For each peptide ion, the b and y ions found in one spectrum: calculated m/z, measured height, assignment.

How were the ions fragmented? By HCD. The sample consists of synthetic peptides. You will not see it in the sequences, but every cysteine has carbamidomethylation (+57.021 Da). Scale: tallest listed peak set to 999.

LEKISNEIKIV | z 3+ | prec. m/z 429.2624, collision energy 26
118.086, 768 = y1
231.170, 307 = y2
243.134, 307 = b2
359.265, 461 = y3
371.229, 230 = b3
472.349, 384 = y4
484.313, 154 = b4
522.327, 692 = y9^2+
528.308, 307 = b9^2+
571.345, 154 = b5
584.850, 154 = b10^2+
586.848, 999 = y10^2+
601.392, 154 = y5
685.388, 384 = b6
802.467, 230 = y7
814.430, 307 = b7
915.551, 154 = y8
927.515, 154 = b8

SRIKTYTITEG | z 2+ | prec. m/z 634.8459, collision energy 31
205.082, 233 = y2
244.140, 137 = b2
306.130, 999 = y3
357.224, 110 = b3
375.219, 55 = b6^2+
419.214, 82 = y4
425.743, 274 = b7^2+
482.285, 342 = b8^2+
485.319, 274 = b4
520.261, 41 = y5
532.809, 397 = b9^2+
586.367, 178 = b5
597.330, 671 = b10^2+
749.430, 287 = b6
850.478, 410 = b7
912.467, 14 = y8
963.562, 876 = b8
1025.551, 14 = y9
1064.610, 192 = b9

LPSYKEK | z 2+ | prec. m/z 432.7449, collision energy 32
147.113, 70 = y1
211.144, 60 = b2
276.155, 50 = y2
298.176, 10 = b3
327.676, 30 = y5^2+
376.203, 999 = y6^2+
404.250, 90 = y3
567.314, 130 = y4
654.346, 500 = y5
751.398, 410 = y6

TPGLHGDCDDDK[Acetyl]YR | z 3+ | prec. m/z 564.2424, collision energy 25
175.119, 71 = y1
199.108, 119 = b2
253.640, 24 = b5^2+
312.161, 71 = y4^2+
338.182, 214 = y2
339.664, 95 = b7^2+
369.674, 71 = y5^2+
419.679, 71 = b8^2+
427.188, 48 = y6^2+
477.193, 309 = b9^2+
506.272, 24 = b5
507.203, 95 = y7^2+
508.288, 214 = y3
534.706, 262 = b10^2+
592.220, 143 = b11^2+
593.227, 71 = y9^2+
623.315, 333 = y4
661.757, 143 = y10^2+
677.272, 71 = b12^2+
678.321, 48 = b7
718.299, 48 = y11^2+
738.342, 357 = y5
746.810, 999 = y12^2+
795.336, 999 = y13^2+
838.351, 24 = b8
853.369, 214 = y6
953.378, 48 = b9
1013.399, 71 = y7
1128.426, 24 = y8
1185.448, 71 = y9

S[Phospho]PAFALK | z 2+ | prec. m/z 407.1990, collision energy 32
147.113, 559 = y1
260.197, 480 = y2
265.058, 30 = b2
323.700, 579 = y6^2+
331.234, 310 = y3
336.096, 30 = b3
478.302, 999 = y4
549.340, 579 = y5
646.392, 370 = y6

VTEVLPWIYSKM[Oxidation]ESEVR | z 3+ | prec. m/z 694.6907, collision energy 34
175.119, 190 = y1
201.123, 729 = b2
274.187, 390 = y2
330.166, 809 = b3
403.230, 30 = y3
429.234, 150 = b4
447.721, 40 = y7^2+
490.262, 170 = y4
491.237, 70 = y8^2+
542.318, 20 = b5
572.769, 120 = y9^2+
619.305, 120 = y5
629.311, 190 = y10^2+
722.350, 150 = y11^2+
766.340, 180 = y6
770.877, 999 = y12^2+
827.419, 230 = y13^2+
876.953, 40 = y14^2+
894.435, 110 = y7
941.474, 30 = y15^2+
981.467, 300 = y8
1144.530, 519 = y9
1257.614, 230 = y10
1443.694, 80 = y11
1540.746, 180 = y12

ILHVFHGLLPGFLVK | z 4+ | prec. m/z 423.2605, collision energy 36
147.113, 549 = y1
227.175, 100 = b2
246.181, 519 = y2
253.670, 30 = y4^2+
330.708, 80 = y6^2+
359.265, 250 = y3
364.234, 220 = b3
374.219, 330 = b6^2+
402.729, 999 = b7^2+
459.271, 370 = b8^2+
463.303, 100 = b4
506.334, 110 = y4
515.813, 50 = b9^2+
526.317, 30 = y14^3+
563.355, 160 = y5
610.371, 90 = b5
660.408, 70 = y6
747.430, 40 = b6
804.452, 320 = b7
917.536, 170 = b8
1030.620, 50 = b9

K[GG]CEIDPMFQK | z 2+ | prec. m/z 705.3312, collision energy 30
147.113, 120 = y1
275.171, 120 = y2
403.176, 150 = b2
422.240, 200 = y3
532.218, 110 = b3
645.302, 110 = b4
650.333, 999 = y5
760.329, 410 = b5
765.360, 220 = y6
878.444, 180 = y7
988.423, 180 = b7
1007.487, 360 = y8
1135.491, 120 = b8
1167.517, 200 = y9
1263.550, 60 = b9